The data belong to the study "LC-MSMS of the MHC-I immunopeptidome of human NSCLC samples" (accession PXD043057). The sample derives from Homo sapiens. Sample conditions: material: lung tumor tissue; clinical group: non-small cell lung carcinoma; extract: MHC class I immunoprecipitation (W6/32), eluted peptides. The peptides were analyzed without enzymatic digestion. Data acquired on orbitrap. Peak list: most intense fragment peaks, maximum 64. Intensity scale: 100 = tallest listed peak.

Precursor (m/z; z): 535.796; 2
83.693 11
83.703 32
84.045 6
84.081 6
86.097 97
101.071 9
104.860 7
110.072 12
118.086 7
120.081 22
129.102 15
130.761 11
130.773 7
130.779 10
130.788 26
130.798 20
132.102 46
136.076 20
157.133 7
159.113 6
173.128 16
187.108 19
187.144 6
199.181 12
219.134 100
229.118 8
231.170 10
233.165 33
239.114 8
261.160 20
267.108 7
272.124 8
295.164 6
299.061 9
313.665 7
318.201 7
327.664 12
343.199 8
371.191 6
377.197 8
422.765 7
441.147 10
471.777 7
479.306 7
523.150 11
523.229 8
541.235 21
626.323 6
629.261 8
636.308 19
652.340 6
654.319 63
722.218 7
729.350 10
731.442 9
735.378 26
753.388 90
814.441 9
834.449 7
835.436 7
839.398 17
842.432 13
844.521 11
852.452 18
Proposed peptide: THSNTIVVSL
Confidence in the match: 99%
Competing matches: none
Molecular formula: C46H79N13O16
Share of listed intensity explained: 53%
Backbone bonds with an ion: 6 of 9
Protein's organism: Homo sapiens
Measured neutral mass: 1069.577 Da
Assigned peaks:
83.693 11 (unknown)
83.703 32 (unknown)
84.045 6 (unknown)
84.081 6 (unknown)
86.097 97 (imm L/I)
101.071 9 (unknown)
104.860 7 (unknown)
110.072 12 (imm H)
118.086 7 (unknown)
120.081 22 (unknown)
129.102 15 (unknown)
130.761 11 (unknown)
130.773 7 (unknown)
130.779 10 (unknown)
130.788 26 (unknown)
130.798 20 (unknown)
132.102 46 (y1)
136.076 20 (unknown)
157.133 7 (unknown)
159.113 6 (internal VS-CO)
173.128 16 (unknown)
187.108 19 (internal VS)
187.144 6 (unknown)
199.181 12 (unknown)
219.134 100 (y2)
229.118 8 (unknown)
231.170 10 (unknown)
233.165 33 (unknown)
239.114 8 (b2)
261.160 20 (unknown)
267.108 7 (unknown)
272.124 8 (unknown)
295.164 6 (unknown)
299.061 9 (unknown)
313.665 7 (unknown)
318.201 7 (y3)
327.664 12 (b6^2)
343.199 8 (unknown)
371.191 6 (unknown)
377.197 8 (b7^2)
422.765 7 (unknown)
441.147 10 (unknown)
471.777 7 (unknown)
479.306 7 (unknown)
523.150 11 (unknown)
523.229 8 (b5-H2O)
541.235 21 (b5)
626.323 6 (a6)
629.261 8 (unknown)
636.308 19 (b6-H2O)
652.340 6 (unknown)
654.319 63 (b6)
722.218 7 (unknown)
729.350 10 (unknown)
731.442 9 (unknown)
735.378 26 (b7-H2O)
753.388 90 (b7)
814.441 9 (unknown)
834.449 7 (b8-H2O)
835.436 7 (b8-NH3)
839.398 17 (unknown)
842.432 13 (unknown)
844.521 11 (unknown)
852.452 18 (b8)